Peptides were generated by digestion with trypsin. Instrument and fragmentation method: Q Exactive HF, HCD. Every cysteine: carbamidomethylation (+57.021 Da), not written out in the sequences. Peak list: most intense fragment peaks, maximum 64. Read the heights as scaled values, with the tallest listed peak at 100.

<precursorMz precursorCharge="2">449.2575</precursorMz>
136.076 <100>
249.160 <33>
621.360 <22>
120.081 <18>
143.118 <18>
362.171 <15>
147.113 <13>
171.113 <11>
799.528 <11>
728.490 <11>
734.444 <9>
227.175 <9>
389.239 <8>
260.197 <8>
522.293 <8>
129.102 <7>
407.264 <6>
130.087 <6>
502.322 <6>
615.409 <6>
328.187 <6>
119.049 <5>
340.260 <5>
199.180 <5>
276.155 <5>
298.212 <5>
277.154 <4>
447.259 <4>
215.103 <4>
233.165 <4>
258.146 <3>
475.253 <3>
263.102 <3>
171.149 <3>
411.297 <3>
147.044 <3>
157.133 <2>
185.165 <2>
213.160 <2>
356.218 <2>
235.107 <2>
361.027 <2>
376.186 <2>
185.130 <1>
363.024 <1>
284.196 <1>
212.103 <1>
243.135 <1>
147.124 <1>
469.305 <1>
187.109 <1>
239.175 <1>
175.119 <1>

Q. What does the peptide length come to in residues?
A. 7 residues.

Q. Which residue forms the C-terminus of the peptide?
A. Lysine, K.

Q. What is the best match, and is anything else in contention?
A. YLVDFIK (prob. 99%)

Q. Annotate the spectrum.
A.
m/z 120.081: F immonium
m/z 129.102: y_1-H2O+
m/z 130.087: y_1-NH3+
m/z 136.076: Y immonium
m/z 147.113: y_1+
m/z 185.165: int LV-CO
m/z 187.109: int VD-CO
m/z 213.160: int LV
m/z 215.103: int VD
m/z 235.107: int DF-CO
m/z 249.160: a_2+
m/z 260.197: y_2+
m/z 263.102: int DF
m/z 277.154: b_2+
m/z 328.187: int LVD
m/z 362.171: int VDF
m/z 376.186: int DFI
m/z 407.264: y_3+
m/z 475.253: int LVDF
m/z 522.293: y_4+
m/z 621.360: y_5+
m/z 734.444: y_6+

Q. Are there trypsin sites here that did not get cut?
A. No missed cleavages.